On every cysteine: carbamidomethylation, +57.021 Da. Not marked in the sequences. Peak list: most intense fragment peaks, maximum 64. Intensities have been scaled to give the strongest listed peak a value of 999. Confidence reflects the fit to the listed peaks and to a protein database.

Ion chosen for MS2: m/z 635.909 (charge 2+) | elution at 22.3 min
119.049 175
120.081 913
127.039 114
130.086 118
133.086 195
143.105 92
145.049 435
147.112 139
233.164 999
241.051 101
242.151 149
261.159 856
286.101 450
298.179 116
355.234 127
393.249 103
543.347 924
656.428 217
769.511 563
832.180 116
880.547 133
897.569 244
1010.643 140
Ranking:
- FLIQLLPSLVK (firm)
PTMs: none | Molecular formula: C63H107N13O14 | Calculated monoisotopic mass: 1269.8060 Da | Matched intensity: 72% | Backbone bonds with an ion: 6 of 10 | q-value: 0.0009 | Protein: HEAT repeat-containing protein 1 homolog (heatr1, Q54ML4) | Location: 1330-1340 | Protein's organism: Dictyostelium discoideum | Precursor neutral mass: 1269.803 Da | Residues the ladder does not order: F1-L2, P7-V10
Interpreted peaks:
119.049 175 ?
120.081 913 immonium F
127.039 114 ?
130.086 118 y(1)-17
133.086 195 ?
143.105 92 ?
145.049 435 ?
147.112 139 y(1)
233.164 999 a(2)
241.051 101 ?
242.151 149 ?
261.159 856 b(2)
286.101 450 ?
298.179 116 ?
355.234 127 int(LIQ)
393.249 103 ?
543.347 924 y(5)
656.428 217 y(6)
769.511 563 y(7)
832.180 116 ?
880.547 133 y(8)-17
897.569 244 y(8)
1010.643 140 y(9)

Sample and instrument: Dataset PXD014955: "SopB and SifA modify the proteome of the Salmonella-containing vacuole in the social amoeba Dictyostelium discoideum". The study's record names Dictyostelium discoideum and Salmonella enterica subsp. enterica serovar Typhimurium str. 14028S. The study asks how the Salmonella Typhimurium effectors SopB and SifA remodel the Salmonella-containing vacuole in the amoeba Dictyostelium discoideum. Fractions enriched in the vacuoles were isolated from amoebae infected with wild-type, sopB or sifA bacteria and analysed by gel-fractionated shotgun proteomics. Sample conditions: fraction: gel slice 2. Protease used: trypsin. The fragmentation method was HCD, and the measurements were made on Q Exactive.